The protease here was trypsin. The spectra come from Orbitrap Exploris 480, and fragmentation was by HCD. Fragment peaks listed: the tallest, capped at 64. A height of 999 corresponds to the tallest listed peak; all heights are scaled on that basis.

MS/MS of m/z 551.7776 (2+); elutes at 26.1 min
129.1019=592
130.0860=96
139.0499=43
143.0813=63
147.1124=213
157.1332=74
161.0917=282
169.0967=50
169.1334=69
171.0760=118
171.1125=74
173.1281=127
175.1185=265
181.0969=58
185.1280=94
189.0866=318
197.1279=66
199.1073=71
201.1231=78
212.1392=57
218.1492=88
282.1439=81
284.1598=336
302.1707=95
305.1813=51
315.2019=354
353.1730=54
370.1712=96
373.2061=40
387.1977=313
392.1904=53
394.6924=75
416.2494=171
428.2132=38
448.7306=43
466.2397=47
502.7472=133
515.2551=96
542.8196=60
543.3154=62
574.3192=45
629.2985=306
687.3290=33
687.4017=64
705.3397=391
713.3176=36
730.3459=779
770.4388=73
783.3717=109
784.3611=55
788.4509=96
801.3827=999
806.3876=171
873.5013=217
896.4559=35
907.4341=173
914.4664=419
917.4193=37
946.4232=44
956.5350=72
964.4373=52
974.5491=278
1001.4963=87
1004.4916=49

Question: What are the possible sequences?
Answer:
1) TSLATNQPDR | 0.99

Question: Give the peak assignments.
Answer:
m/z 157.1332: internal LA-CO
m/z 161.0917: a2
m/z 171.0760: b2-H2O
m/z 173.1281: internal SL-CO
m/z 175.1185: y1
m/z 185.1280: internal LA
m/z 189.0866: b2
m/z 201.1231: internal SL
m/z 284.1598: b3-H2O
m/z 302.1707: b3
m/z 370.1712: y3-NH3
m/z 373.2061: b4
m/z 387.1977: y3
m/z 392.1904: y7-H2O++
m/z 448.7306: y8-H2O++
m/z 515.2551: y4
m/z 629.2985: y5
m/z 713.3176: y6-NH3
m/z 730.3459: y6
m/z 783.3717: y7-H2O
m/z 784.3611: y7-NH3
m/z 801.3827: y7
m/z 896.4559: y8-H2O
m/z 914.4664: y8
m/z 1001.4963: y9
Apparently also in the isolation window: KTGSSLITPAK, charge 2, m/z 551.83; its peaks: y1 147.1124, y2 218.1492, y3 315.2019, y4 416.2494, b6 574.3192, b7 687.4017, b8 788.4509, y9 873.5013, b10 956.5350, y10 974.5491